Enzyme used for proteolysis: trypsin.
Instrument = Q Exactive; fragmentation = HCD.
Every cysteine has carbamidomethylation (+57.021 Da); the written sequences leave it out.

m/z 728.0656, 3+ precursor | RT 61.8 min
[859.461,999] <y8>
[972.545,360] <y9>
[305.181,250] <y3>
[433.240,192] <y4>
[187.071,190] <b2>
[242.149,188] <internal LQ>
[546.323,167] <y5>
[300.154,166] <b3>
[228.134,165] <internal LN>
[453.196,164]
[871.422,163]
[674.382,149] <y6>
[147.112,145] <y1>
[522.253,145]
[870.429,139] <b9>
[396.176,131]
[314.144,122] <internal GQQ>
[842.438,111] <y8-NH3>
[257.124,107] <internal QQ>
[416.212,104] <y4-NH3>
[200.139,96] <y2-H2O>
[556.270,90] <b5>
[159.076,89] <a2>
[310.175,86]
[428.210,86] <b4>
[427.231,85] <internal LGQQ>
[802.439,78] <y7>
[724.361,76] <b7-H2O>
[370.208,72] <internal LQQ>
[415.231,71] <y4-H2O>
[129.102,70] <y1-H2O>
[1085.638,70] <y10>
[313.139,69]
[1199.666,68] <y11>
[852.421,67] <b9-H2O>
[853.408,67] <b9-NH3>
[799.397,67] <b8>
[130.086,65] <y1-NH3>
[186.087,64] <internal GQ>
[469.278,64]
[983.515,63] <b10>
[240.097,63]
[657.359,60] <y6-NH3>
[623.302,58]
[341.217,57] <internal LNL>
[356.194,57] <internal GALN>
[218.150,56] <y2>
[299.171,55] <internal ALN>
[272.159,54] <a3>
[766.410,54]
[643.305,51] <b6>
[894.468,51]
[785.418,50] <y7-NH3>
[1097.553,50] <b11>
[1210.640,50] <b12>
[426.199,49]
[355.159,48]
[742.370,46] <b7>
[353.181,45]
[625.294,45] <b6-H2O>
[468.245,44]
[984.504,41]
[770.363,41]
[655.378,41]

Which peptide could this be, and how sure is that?
1) DALQQSVGALNLLGQQIQSAK, very high

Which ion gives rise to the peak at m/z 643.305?
m/z 643.305 corresponds to b6, i.e. the first 6 residues (DALQQS), charge 1+.